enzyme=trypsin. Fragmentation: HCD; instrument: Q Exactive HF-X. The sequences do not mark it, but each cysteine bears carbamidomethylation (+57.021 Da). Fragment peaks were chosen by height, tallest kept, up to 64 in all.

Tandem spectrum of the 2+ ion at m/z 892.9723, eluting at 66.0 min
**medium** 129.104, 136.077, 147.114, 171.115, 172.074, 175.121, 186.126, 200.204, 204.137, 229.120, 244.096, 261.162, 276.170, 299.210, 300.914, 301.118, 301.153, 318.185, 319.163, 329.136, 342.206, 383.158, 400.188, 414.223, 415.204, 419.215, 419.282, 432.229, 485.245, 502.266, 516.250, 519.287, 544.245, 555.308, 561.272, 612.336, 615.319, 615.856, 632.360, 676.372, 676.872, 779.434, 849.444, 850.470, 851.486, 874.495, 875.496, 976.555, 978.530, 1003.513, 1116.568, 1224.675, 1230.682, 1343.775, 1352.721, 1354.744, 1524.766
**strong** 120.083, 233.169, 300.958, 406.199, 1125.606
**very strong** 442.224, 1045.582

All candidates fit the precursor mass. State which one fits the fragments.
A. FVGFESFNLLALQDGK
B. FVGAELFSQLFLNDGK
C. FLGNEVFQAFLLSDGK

C fits best. Number of matched b and y ions: 3 for A, 4 for B and 16 for C.

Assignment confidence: 90%
Fragment annotation: 120.083 (F immonium) | 129.104 (y1-H2O) | 147.114 (y1) | 171.115 (internal LG) | 172.074 (internal GN) | 186.126 (y2-H2O) | 204.137 (y2) | 229.120 (internal EV) | 233.169 (a2) | 244.096 (internal NE) | 261.162 (b2) | 301.118 (internal GNE) | 301.153 (y3-H2O) | 318.185 (b3) | 319.163 (y3) | 400.188 (internal GNEV) | 406.199 (y4) | 414.223 (b4-H2O) | 415.204 (b4-NH3) | 432.229 (b4) | 519.287 (y5) | 544.245 (b5-NH3) | 561.272 (b5) | 632.360 (y6) | 779.434 (y7) | 850.470 (y8) | 978.530 (y9) | 1125.606 (y10) | 1224.675 (y11) | 1524.766 (y14)